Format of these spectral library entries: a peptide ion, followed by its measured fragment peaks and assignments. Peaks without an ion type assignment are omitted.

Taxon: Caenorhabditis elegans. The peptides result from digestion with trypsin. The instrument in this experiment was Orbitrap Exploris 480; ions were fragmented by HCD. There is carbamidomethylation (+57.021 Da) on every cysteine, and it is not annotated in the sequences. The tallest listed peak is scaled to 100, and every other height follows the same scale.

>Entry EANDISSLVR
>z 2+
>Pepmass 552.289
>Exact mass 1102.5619
Mass | height | Ion
----- | ----- | -----
173.091 | 20 | a2
173.128 | 7 | internal-IS-CO
175.118 | 19 | y1
183.076 | 15 | b2-H2O
201.086 | 10 | b2
201.122 | 8 | internal-IS
230.076 | 7 | internal-ND
274.186 | 5 | y2
297.118 | 15 | b3-H2O
301.112 | 3 | internal-AND
387.269 | 4 | y3
412.143 | 30 | b4-H2O
430.154 | 3 | b4
452.244 | 3 | y8 2+
474.302 | 17 | y4
561.332 | 100 | y5
674.418 | 29 | y6
789.443 | 24 | y7
903.483 | 23 | y8
Estimated probability: 99%

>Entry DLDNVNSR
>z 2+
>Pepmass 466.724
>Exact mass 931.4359
Mass | height | Ion
----- | ----- | -----
158.091 | 3 | y1-NH3
175.118 | 22 | y1
201.122 | 100 | a2
229.118 | 12 | b2
230.075 | 4 | internal-DN
376.190 | 19 | y3
475.261 | 10 | y4
589.303 | 24 | y5
687.308 | 12 | y6-NH3
704.328 | 71 | y6
Estimated probability: 99%